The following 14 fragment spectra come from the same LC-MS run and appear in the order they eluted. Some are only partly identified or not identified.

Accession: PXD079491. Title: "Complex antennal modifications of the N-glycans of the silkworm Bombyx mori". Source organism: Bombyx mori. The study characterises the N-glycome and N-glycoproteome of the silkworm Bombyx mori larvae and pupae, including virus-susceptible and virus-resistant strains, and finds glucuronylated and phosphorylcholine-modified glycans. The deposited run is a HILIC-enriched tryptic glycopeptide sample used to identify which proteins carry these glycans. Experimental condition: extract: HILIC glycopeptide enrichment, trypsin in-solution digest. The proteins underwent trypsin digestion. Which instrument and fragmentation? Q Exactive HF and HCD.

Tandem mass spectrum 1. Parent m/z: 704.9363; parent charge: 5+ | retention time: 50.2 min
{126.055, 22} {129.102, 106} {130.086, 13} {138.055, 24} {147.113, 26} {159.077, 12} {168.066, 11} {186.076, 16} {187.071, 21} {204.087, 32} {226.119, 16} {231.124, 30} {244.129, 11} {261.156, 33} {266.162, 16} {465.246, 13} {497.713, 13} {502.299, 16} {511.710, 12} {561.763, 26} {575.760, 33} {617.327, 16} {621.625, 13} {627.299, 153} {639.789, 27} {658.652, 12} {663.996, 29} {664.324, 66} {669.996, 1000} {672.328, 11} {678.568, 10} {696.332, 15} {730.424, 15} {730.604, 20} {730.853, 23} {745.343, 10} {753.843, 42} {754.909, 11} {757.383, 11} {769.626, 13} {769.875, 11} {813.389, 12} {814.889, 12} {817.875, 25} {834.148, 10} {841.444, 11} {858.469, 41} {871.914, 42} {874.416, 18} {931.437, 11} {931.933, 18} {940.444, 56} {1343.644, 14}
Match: GEEEGVGGVGANHAPPDDNHAPPAADKPPPEPQHK selected as M+2 (confidence 30%); GEEEGVGGVGANHAPPDDN(deam)HAPPAADKPPPEPQHK selected as M+1 (confidence 15%); GEEEGVGGVGAN(deam)HAPPDDNHAPPAADKPPPEPQHK selected as M+1 (confidence 15%); something else (confidence 40%)
The extra dalton could be deamidation or an isotope peak.
Interpreted peaks under the best match:
- y(1)-H2O, 129.102
- y(1)-NH3, 130.086
- y(1), 147.113
- a(2), 159.077
- b(2), 187.071
- y(2)-H2O, 266.162
- y(8)^2+, 465.246
- y(14)^2+, 754.909

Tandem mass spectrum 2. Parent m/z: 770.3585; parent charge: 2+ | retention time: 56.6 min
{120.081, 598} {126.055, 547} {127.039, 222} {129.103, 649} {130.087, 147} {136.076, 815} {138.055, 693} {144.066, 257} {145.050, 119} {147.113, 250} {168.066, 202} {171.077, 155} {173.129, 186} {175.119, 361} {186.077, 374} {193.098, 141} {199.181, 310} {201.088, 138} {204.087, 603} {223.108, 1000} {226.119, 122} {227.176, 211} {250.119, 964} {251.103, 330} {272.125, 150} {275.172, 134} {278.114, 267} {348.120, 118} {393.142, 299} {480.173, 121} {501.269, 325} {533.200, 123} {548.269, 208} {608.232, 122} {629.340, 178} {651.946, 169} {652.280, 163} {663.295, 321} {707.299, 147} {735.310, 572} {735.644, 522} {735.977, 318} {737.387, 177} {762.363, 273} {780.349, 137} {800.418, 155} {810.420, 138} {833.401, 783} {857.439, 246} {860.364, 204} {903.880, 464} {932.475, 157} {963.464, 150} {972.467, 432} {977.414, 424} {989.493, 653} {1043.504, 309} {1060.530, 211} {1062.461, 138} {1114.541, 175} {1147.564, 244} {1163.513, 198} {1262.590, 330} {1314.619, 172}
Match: (cam)-GYDSAGVAVDSADQK (confidence 70%); something else (confidence 30%)
Interpreted peaks:
- y(1)-H2O, 129.103
- y(1)-NH3, 130.087
- Y immonium, 136.076
- y(1), 147.113
- a(2), 250.119
- y(2), 275.172
- b(2), 278.114
- b(3), 393.142
- b(4), 480.173
- b(5)-H2O, 533.200
- y(5), 548.269
- b(6), 608.232
- y(6), 663.295
- b(7), 707.299
- y(7), 762.363
- y(8), 833.401
- y(9), 932.475
- y(10)-NH3, 972.467
- y(10), 989.493
- y(11)-NH3, 1043.504
- y(11), 1060.530
- y(12), 1147.564
- y(13), 1262.590

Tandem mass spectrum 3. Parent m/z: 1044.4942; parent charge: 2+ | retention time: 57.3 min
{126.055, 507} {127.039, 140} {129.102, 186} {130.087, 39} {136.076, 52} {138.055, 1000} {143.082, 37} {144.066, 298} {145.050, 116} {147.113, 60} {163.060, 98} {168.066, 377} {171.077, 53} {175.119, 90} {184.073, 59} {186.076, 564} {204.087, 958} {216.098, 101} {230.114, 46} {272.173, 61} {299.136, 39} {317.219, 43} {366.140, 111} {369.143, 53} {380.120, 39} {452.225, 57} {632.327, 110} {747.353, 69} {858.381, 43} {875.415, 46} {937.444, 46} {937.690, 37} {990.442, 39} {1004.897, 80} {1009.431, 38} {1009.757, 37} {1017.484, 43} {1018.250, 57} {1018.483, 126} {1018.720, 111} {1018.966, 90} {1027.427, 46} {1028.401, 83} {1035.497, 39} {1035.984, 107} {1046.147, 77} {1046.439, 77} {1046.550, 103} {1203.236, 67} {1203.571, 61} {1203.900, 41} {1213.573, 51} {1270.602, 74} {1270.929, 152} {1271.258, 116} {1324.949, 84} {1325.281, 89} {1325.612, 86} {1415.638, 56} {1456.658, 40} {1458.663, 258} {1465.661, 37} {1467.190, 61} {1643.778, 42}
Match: NTTQGKPEELDQN(deam)GEEGIK (confidence 90%)
Formula: C85H138N24O37 | Bond coverage: 9 of 18
Interpreted peaks:
- y(1)-H2O, 129.102
- y(1)-NH3, 130.087
- y(1), 147.113
- b(2), 216.098
- b(3)-H2O, 299.136
- y(3), 317.219
- y(6), 632.327
- y(7), 747.353
- y(8)-NH3, 858.381
- y(8), 875.415
- y(9), 990.442
- prec-H2O^2+, 1035.497
- prec-NH3^2+, 1035.984
- b(11), 1213.573
- b(13), 1456.658
- y(13), 1458.663
- y(15), 1643.778

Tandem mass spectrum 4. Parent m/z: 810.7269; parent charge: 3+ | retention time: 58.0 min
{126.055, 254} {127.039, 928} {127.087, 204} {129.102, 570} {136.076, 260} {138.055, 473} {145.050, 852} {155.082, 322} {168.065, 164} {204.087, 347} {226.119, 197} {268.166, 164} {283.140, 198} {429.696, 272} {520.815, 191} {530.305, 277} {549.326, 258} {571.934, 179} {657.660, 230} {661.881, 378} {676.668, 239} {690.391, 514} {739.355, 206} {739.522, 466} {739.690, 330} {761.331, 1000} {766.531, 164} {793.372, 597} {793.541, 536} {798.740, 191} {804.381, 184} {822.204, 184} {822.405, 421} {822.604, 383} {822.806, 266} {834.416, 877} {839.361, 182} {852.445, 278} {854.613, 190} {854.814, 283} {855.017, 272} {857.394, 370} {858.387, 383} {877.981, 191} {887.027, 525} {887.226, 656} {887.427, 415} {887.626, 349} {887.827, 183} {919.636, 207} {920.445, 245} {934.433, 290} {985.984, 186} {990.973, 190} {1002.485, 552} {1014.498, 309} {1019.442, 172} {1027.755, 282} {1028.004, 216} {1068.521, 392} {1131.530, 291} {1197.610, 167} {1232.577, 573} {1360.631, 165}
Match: KLDSSDDPPLQTEGTEERPGEK selected as M+2 (confidence 90%)
Formula: C100H162N28O42 | Bond coverage: 7 of 21
Interpreted peaks:
- y(1)-H2O, 129.102
- b(8)^2+, 429.696
- b(7), 761.331
- prec-NH3^3+, 804.381
- y(15)^2+, 834.416
- b(16)^2+, 857.394
- b(8), 858.387
- y(9), 1002.485
- b(10), 1068.521
- y(10), 1131.530
- y(11), 1232.577
- y(12), 1360.631

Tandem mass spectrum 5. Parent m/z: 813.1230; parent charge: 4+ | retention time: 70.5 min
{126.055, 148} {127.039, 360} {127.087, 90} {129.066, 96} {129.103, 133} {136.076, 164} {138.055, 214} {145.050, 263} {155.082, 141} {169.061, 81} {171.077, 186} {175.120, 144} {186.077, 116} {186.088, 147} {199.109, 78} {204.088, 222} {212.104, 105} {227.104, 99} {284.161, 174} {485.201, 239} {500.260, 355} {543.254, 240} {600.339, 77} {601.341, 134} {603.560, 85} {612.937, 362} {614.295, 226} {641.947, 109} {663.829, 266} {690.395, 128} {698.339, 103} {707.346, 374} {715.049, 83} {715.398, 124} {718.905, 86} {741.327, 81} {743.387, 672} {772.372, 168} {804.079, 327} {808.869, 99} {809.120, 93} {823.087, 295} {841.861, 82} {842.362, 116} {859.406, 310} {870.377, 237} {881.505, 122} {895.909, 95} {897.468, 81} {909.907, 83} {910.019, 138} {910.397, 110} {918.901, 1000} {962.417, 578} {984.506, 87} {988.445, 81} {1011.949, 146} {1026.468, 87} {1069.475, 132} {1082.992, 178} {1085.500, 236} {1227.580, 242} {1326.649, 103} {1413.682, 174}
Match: no peptide assigned

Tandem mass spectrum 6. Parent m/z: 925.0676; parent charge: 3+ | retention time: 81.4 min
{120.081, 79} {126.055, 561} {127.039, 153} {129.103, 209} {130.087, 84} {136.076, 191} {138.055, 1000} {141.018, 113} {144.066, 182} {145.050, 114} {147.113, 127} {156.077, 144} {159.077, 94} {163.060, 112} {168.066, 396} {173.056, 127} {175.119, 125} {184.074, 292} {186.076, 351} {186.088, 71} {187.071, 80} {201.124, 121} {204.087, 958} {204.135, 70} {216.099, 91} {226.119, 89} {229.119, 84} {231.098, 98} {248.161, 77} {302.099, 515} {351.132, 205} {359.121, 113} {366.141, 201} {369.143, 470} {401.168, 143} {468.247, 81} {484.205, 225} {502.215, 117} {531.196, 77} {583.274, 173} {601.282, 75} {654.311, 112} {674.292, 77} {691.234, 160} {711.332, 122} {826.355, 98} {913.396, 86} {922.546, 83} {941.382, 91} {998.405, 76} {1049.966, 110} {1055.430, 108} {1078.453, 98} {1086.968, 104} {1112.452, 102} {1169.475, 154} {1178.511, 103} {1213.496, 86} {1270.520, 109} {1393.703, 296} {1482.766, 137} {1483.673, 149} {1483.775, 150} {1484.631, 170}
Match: none found

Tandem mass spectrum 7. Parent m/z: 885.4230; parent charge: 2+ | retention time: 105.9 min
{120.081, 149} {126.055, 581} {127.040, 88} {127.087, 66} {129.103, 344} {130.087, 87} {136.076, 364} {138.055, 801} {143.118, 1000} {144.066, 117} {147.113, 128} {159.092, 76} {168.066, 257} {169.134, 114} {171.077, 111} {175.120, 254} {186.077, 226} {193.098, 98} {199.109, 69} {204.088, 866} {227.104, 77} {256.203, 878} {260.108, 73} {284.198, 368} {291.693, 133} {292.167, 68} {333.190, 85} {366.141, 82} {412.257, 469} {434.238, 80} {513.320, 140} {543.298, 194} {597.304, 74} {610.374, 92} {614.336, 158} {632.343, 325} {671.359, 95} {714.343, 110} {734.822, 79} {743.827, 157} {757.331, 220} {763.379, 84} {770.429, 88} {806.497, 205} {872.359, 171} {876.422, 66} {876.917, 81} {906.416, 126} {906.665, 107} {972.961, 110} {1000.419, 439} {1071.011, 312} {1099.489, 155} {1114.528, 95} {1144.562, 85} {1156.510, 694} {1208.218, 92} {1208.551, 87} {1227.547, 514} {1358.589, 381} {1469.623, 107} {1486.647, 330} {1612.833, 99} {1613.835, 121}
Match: (cam)-LLQMAGVQDC(cam)YTSAR (confidence 65%); something else (confidence 35%)
Interpreted peaks:
- Y immonium, 136.076
- a(1), 143.118
- y(1), 175.120
- a(2), 256.203
- int. QM, 260.108
- b(2), 284.198
- y(3), 333.190
- b(3), 412.257
- y(4), 434.238
- b(4), 543.298
- y(5), 597.304
- b(5), 614.336
- b(6), 671.359
- y(13)-H2O^2+, 734.822
- y(13)^2+, 743.827
- y(6), 757.331
- b(7), 770.429
- y(7), 872.359
- prec-H2O^2+, 876.422
- prec-NH3^2+, 876.917
- y(8), 1000.419
- y(9), 1099.489
- y(10), 1156.510
- y(11), 1227.547
- y(12), 1358.589
- y(13)-NH3, 1469.623
- y(13), 1486.647

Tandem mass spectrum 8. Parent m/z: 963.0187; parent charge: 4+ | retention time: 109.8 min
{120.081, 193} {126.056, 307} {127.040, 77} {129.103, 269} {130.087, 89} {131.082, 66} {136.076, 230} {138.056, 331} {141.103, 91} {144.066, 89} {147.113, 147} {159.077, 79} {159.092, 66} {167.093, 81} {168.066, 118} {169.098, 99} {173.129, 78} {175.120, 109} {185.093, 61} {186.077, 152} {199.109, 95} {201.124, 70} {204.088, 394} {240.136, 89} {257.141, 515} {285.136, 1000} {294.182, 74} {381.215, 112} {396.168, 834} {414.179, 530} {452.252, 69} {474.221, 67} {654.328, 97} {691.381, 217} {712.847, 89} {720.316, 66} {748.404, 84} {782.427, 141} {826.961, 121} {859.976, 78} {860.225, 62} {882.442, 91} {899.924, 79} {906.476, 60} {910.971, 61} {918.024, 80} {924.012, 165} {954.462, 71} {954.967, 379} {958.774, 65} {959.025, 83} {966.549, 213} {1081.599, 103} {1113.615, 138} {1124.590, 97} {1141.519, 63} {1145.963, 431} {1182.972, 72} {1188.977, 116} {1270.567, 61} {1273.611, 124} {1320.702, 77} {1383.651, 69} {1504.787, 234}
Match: HFEPPPSTITLRPQPPVH(cam)QKPSPVFASQPAAASFK (confidence 25%); something else (confidence 75%)
Interpreted peaks:
- F immonium, 120.081
- y(1)-H2O, 129.103
- y(1)-NH3, 130.087
- int. AS-CO, 131.082
- int. PA-CO, 141.103
- y(1), 147.113
- int. AS, 159.077
- int. PA, 169.098
- int. PS, 185.093
- int. PAA, 240.136
- a(2), 257.141
- b(2), 285.136
- y(2), 294.182
- y(3), 381.215
- b(3)-H2O, 396.168
- b(3), 414.179
- y(4), 452.252
- y(7), 691.381
- b(20)^3+, 782.427
- y(9), 906.476
- y(31)^3+, 1113.615
- y(32)^3+, 1145.963
- y(33)^3+, 1188.977
- y(13), 1320.702
- y(15), 1504.787

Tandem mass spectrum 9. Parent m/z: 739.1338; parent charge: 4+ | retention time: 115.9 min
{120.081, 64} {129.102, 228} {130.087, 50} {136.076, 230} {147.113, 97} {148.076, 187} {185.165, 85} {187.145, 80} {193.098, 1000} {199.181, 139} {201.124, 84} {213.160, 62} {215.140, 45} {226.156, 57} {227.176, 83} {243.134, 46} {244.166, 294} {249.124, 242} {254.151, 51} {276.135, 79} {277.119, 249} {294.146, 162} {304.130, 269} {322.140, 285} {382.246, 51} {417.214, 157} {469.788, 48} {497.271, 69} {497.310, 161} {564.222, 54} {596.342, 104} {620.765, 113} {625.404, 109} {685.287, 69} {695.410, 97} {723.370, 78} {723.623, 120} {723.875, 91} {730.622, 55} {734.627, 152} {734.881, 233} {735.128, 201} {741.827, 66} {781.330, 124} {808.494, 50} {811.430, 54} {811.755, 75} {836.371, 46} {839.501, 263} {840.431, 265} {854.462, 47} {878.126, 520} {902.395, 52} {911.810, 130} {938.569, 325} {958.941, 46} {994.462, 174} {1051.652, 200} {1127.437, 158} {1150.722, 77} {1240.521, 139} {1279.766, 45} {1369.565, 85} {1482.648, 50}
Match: (cam)-YTISASNAHGNDSADIEVIVVDKPGVPK (confidence 80%); something else (confidence 20%)
Interpreted peaks:
- y(1)-H2O, 129.102
- y(1)-NH3, 130.087
- Y immonium, 136.076
- y(1), 147.113
- int. VI-CO, 185.165
- int. TI-CO, 187.145
- a(1), 193.098
- int. IS, 201.124
- int. VI, 213.160
- int. TI, 215.140
- y(2)-H2O, 226.156
- int. IE, 243.134
- y(2), 244.166
- int. PGV, 254.151
- a(2), 294.146
- b(2)-H2O, 304.130
- b(2), 322.140
- y(4)-H2O, 382.246
- b(3)-H2O, 417.214
- y(9)^2+, 469.788
- y(5), 497.310
- y(6), 625.404
- prec-H2O^4+, 734.627
- prec-H2O^4+ iso1, 734.881
- prec-H2O^4+ iso2, 735.128
- b(15)^2+, 781.330
- y(8), 839.501
- y(25)^3+, 840.431
- y(26)^3+, 878.126
- b(17)^2+, 902.395
- y(27)^3+, 911.810
- y(9), 938.569
- y(10), 1051.652
- y(11), 1150.722
- y(12), 1279.766

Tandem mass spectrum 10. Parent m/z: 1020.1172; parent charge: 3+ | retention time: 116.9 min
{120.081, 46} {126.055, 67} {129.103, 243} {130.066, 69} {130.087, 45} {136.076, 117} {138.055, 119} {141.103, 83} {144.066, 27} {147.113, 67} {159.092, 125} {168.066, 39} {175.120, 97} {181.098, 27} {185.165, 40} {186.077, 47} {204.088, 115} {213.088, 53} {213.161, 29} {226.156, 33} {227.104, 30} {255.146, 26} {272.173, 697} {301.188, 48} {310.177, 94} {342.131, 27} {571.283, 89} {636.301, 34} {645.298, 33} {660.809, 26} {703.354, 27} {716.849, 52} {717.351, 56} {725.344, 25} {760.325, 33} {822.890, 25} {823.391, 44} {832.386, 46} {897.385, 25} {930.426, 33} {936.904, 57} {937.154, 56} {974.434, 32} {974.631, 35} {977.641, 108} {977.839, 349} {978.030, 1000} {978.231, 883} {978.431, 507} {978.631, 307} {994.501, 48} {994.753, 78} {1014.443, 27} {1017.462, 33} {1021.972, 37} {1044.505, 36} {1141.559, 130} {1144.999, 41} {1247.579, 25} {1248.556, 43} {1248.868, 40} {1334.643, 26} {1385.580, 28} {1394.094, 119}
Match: KATLELTYNWGTESDDSSYHN(deam)GNSDPR (confidence 60%); something else (confidence 40%)
Interpreted peaks:
- Y immonium, 136.076
- W immonium, 159.092
- y(1), 175.120
- y(2)-NH3, 255.146
- y(2), 272.173
- b(3), 301.188
- y(6), 645.298
- y(7), 760.325
- y(8), 897.385
- prec-NH3^3+, 1014.443
- b(25)-NH3^2+, 1385.580
- b(25)^2+, 1394.094

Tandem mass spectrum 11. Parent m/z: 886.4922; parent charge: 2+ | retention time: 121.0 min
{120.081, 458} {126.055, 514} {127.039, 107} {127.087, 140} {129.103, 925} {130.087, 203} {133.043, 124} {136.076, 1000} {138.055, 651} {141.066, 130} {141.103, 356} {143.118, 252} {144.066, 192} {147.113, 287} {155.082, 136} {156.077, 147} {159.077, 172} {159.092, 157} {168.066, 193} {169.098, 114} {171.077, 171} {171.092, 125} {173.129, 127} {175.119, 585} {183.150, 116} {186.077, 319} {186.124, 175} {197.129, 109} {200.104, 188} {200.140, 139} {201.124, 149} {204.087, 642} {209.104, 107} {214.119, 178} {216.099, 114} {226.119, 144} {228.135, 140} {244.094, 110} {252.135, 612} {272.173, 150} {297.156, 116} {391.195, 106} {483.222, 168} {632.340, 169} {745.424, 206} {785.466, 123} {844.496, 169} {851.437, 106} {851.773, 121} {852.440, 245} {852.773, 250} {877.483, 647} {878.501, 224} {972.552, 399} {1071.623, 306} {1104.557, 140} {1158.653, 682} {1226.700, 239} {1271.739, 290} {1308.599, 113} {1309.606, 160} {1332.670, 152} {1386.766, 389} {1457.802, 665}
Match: (cam)-EKADLSVQVIQLSER (confidence 50%); EK(cam)ADLSVQVIQLSER (confidence 15%); E(cam)KADLSVQVIQLSER (confidence 10%); something else (confidence 25%)
These differ only in where the modification sits.
Interpreted peaks under the best match:
- a(1), 159.077
- y(1), 175.119
- b(2)-H2O, 297.156
- y(3), 391.195
- b(4)-H2O, 483.222
- y(5), 632.340
- y(6), 745.424
- y(7), 844.496
- prec-H2O^2+, 877.483
- y(8), 972.552
- y(9), 1071.623
- y(10), 1158.653
- y(11), 1271.739
- y(12), 1386.766
- y(13), 1457.802

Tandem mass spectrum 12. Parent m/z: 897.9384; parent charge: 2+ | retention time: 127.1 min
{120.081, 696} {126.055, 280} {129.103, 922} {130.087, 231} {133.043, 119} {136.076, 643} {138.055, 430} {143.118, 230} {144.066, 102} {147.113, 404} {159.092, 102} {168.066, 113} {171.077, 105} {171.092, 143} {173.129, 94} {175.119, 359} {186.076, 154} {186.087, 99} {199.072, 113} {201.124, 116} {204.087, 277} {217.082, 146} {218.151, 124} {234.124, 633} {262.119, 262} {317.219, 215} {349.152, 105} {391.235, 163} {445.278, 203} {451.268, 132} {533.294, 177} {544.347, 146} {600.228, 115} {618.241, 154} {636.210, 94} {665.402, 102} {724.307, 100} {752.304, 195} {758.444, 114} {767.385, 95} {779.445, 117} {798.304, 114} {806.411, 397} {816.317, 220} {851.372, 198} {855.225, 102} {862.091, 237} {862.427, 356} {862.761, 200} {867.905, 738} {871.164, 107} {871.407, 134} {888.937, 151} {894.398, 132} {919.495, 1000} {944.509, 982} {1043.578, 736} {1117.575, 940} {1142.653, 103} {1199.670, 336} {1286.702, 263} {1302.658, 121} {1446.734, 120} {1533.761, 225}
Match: (cam)-GFSC(cam)SGVVGEDVVQGLK (confidence 50%); something else (confidence 50%)
Interpreted peaks:
- F immonium, 120.081
- y(1)-H2O, 129.103
- y(1)-NH3, 130.087
- C(cam) immonium, 133.043
- y(1), 147.113
- a(2), 234.124
- b(2), 262.119
- y(3), 317.219
- b(3), 349.152
- y(4), 445.278
- y(5), 544.347
- a(7), 724.307
- b(7), 752.304
- y(7), 758.444
- y(15)^2+, 767.385
- b(8), 851.372
- prec-H2O^2+, 888.937
- y(9), 944.509
- y(10), 1043.578
- y(11), 1142.653
- y(12), 1199.670
- y(13), 1286.702
- y(14), 1446.734
- y(15), 1533.761

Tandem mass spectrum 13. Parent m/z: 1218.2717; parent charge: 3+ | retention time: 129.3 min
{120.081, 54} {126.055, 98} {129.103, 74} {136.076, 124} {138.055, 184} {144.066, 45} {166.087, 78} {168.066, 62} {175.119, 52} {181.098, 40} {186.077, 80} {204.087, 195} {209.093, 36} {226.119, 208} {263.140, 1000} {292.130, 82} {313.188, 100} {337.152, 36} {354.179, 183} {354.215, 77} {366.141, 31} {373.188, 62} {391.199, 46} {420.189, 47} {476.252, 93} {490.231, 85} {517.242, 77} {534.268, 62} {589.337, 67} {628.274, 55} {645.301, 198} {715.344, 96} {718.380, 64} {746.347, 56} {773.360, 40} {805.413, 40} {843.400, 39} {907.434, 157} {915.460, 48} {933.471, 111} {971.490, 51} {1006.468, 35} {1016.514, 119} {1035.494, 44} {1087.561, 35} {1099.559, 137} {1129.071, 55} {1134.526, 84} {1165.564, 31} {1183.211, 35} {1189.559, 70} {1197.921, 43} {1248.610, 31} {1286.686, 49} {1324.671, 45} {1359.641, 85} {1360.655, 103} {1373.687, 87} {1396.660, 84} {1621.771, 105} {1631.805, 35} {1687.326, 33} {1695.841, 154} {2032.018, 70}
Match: ALQYIESQPQKPQQTYQPQPTYQPQQYQPF (confidence 90%)
Formula: C167H242N42O51 | Bond coverage: 14 of 29 | Cleavage: one end was not made by the enzyme
Interpreted peaks:
- F immonium, 120.081
- Y immonium, 136.076
- y(1), 166.087
- int. QP, 226.119
- y(2), 263.140
- int. QY, 292.130
- b(3), 313.188
- int. QPQ, 354.179
- int. PQK, 354.215
- y(3)-H2O, 373.188
- y(3), 391.199
- int. QQY, 420.189
- b(4), 476.252
- int. TYQP, 490.231
- int. YQPQ, 517.242
- b(5), 589.337
- int. PQQYQ, 645.301
- int. PQPTYQ, 715.344
- b(6), 718.380
- int. PQQTYQ, 746.347
- b(7), 805.413
- y(7), 907.434
- b(8)-H2O, 915.460
- b(8), 933.471
- b(17)^2+, 1016.514
- y(8), 1035.494
- b(19)^2+, 1129.071
- b(11), 1286.686
- y(22)^2+, 1360.655
- b(23)^2+, 1373.687
- y(11), 1396.660
- y(13), 1621.771
- b(27)^2+, 1631.805
- b(28)-NH3^2+, 1687.326
- b(28)^2+, 1695.841
- b(17), 2032.018

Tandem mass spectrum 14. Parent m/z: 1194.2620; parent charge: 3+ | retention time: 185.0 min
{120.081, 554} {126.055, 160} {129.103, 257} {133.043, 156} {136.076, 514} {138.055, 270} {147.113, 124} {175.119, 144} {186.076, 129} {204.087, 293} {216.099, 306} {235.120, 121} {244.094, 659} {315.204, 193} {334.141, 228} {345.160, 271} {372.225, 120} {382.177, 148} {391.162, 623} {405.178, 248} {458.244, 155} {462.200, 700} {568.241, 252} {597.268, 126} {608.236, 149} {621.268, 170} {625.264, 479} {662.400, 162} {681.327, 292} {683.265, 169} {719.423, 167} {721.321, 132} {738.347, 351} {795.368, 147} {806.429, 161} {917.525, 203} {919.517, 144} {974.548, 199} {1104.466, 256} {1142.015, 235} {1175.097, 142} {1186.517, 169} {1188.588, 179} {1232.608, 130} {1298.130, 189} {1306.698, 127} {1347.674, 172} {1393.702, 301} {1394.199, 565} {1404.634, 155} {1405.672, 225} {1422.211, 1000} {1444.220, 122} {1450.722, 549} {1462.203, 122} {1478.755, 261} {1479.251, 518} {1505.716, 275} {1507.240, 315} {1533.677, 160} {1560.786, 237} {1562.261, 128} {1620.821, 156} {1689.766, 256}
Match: (cam)-GEFAYIGPDGVTYAVTYVANEGGFQPSAPHIPKA (confidence 35%); something else (confidence 65%)
Interpreted peaks:
- F immonium, 120.081
- Y immonium, 136.076
- a(2), 216.099
- int. PH, 235.120
- b(2), 244.094
- y(3), 315.204
- int. FAY, 382.177
- b(3), 391.162
- b(4), 462.200
- a(5), 597.268
- b(5), 625.264
- y(6), 662.400
- b(6), 738.347
- b(7), 795.368
- y(9), 917.525
- prec-NH3^3+, 1188.588
- y(13), 1306.698
- y(27)^2+, 1393.702
- y(27)^2+ iso1, 1394.199
- y(28)^2+, 1422.211
- y(29)^2+, 1478.755
- y(29)^2+ iso1, 1479.251
- y(16), 1620.821